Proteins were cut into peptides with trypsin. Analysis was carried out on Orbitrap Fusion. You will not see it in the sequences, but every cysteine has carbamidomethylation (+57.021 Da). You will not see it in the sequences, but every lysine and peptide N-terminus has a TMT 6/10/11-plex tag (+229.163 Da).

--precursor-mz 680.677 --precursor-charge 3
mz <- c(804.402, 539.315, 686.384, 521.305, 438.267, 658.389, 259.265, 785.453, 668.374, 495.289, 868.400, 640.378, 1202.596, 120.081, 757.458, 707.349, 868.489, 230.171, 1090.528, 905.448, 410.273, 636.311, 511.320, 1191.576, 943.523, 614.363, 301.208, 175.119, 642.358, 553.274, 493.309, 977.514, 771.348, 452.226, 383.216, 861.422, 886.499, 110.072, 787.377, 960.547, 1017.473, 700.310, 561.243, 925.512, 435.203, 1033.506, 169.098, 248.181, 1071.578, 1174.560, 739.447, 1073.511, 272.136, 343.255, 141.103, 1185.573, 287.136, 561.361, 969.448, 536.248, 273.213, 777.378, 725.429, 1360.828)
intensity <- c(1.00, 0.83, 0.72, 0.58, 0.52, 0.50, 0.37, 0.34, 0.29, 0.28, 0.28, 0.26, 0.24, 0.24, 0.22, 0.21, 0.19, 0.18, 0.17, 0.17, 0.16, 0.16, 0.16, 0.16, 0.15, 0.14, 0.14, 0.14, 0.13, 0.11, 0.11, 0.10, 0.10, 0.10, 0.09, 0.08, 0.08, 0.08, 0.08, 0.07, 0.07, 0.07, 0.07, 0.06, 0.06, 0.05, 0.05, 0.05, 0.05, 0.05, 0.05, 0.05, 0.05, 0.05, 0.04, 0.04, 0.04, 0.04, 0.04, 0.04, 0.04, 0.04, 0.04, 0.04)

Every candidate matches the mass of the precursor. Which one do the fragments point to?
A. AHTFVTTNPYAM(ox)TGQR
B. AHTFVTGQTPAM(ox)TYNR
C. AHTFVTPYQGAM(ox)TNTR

Option B. In terms of matched b and y ions, the counts are 7 for A, 15 for B and 7 for C.

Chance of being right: 99%
Fragment ions: 110.07 -> imm H, 120.08 -> imm F, 141.10 -> PA-CO internal, 169.10 -> PA internal, 175.12 -> y1, 230.17 -> tag ion, 272.14 -> y2-NH3, 273.21 -> a1, 287.14 -> TGQ internal, 301.21 -> b1, 410.27 -> a2, 435.20 -> y3-NH3, 438.27 -> b2, 452.23 -> y3, 511.32 -> a3, 521.31 -> b3-H2O, 536.25 -> y4-NH3, 539.32 -> b3, 553.27 -> y4, 636.31 -> y5-CH4SO, 658.39 -> a4, 668.37 -> b4-H2O, 686.38 -> b4, 700.31 -> y5, 707.35 -> y6-CH4SO, 757.46 -> a5, 771.35 -> y6, 785.45 -> b5, 804.40 -> y7-CH4SO, 868.40 -> y7, 868.49 -> b6-H2O, 886.50 -> b6, 905.45 -> y8-CH4SO, 925.51 -> b7-H2O, 943.52 -> b7, 969.45 -> y8, 1033.51 -> y9-CH4SO, 1071.58 -> b8, 1090.53 -> y10-CH4SO, 1191.58 -> y11-CH4SO